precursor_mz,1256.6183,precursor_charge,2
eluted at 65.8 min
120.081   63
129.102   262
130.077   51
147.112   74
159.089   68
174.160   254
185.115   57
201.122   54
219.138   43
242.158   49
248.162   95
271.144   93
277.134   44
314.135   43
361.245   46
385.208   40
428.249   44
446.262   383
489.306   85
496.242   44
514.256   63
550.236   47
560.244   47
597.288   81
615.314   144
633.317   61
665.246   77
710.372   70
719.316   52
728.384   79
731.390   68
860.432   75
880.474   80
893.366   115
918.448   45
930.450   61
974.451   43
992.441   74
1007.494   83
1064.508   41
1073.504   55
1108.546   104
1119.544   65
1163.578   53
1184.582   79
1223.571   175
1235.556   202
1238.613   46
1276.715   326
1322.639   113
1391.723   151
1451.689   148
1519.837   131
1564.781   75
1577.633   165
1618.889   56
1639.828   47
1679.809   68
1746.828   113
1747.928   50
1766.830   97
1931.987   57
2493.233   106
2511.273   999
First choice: SLTTETLSDIEVDTFEDGLPTTK
Estimated confidence: 0.99
Modifications: none | Calculated mass: 2511.2116 Da | Matched intensity: 34% | Bonds covered: 15 of 22 | Neutral mass: 2511.222 Da | Order not shown by the fragments: S1-L2, T3-T6, D17-L19, P20-T21
Fragment annotation: 147.112: y1, 248.162: y2, 446.262: y4, 731.390: y7, 860.432: y8, 1007.494: y9, 1108.546: y10, 1223.571: y11, 1322.639: y12, 1451.689: y13, 1564.781: y14, 1679.809: y15, 1766.830: y16, 201.122: b2, 633.317: b6, 129.102: y1-H2O, 428.249: y4-H2O, 385.208: b4-H2O, 514.256: b5-H2O, 728.384: b7-H2O, 930.450: b9-H2O, 120.081: imm F

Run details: Proteolysis: trypsin.